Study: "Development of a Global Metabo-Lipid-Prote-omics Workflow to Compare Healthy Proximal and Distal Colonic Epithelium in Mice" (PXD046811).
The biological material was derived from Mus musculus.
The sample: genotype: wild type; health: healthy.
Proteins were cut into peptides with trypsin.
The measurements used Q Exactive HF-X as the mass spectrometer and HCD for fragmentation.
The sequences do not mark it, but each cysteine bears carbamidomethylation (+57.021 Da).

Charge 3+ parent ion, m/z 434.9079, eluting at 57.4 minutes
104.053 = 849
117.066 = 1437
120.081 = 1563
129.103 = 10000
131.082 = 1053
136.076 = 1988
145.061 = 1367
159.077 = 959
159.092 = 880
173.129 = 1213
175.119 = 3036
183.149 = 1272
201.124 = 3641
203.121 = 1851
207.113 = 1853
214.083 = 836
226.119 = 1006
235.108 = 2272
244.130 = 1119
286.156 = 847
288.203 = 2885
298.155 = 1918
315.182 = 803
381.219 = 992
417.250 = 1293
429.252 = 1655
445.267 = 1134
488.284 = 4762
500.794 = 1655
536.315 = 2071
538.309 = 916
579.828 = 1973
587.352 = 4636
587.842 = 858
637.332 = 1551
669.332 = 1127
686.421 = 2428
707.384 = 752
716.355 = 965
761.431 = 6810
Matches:
1. GSSAADKVVAEIR, very high, 99%
Mods: none; Molecular formula: C54H95N17O20; Calculated monoisotopic mass: 1301.6939 Da; Bonds covered: 9 of 12; Species: Mus musculus; Order taken from the database: G1-S2, A5-K7
Ion assignments:
| m/z | ion |
|---|---|
| 175.119 | y1 |
| 288.203 | y2 |
| 417.250 | y3 |
| 488.284 | y4 |
| 587.352 | y5 |
| 686.421 | y6 |
| 500.794 | y9 2+ |
| 536.315 | y10 2+ |
| 579.828 | y11 2+ |
| 145.061 | b2 |
| 716.355 | b8 |
| 214.083 | b3-H2O |
| 117.066 | a2 |